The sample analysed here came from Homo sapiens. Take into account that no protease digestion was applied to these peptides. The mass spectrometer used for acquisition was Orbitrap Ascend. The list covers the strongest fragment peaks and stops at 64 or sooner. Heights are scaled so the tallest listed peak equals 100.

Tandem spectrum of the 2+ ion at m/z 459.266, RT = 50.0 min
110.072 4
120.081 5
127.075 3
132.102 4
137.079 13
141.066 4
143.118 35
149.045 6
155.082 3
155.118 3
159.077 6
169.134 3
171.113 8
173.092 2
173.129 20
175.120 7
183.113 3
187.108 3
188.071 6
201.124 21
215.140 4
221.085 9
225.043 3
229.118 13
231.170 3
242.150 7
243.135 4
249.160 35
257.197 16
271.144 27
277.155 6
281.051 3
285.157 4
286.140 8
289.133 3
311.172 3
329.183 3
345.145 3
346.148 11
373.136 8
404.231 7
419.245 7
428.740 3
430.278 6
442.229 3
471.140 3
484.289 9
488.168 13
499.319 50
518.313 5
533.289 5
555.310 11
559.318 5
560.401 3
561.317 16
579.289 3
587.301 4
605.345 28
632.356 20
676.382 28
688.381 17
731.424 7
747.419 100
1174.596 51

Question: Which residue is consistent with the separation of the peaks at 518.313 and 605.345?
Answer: The spacing of 87.032 matches serine (S), whose residue mass is 87.032.

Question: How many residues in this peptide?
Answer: Its length is 9 residues.

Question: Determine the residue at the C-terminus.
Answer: Arginine [R].

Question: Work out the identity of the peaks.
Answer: [(175.120, "y(1) +R"), (419.245, "y(3) +IM"), (518.313, "y(4) +V"), (605.345, "y(5) +S"), (676.382, "y(6) +A"), (747.419, "y(7) +A"), (171.113, "b(2) +AV"), (242.150, "b(3) +A"), (289.133, "y(2)-NH3"), (143.118, "a(2)"), (329.183, "int(VAAS)")]

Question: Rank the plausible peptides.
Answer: AVAASVIMR
Confidence: secure

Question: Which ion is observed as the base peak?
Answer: m/z 747.419 is due to y(7), that is, the last 7 residues (AASVIMR), charge 1+.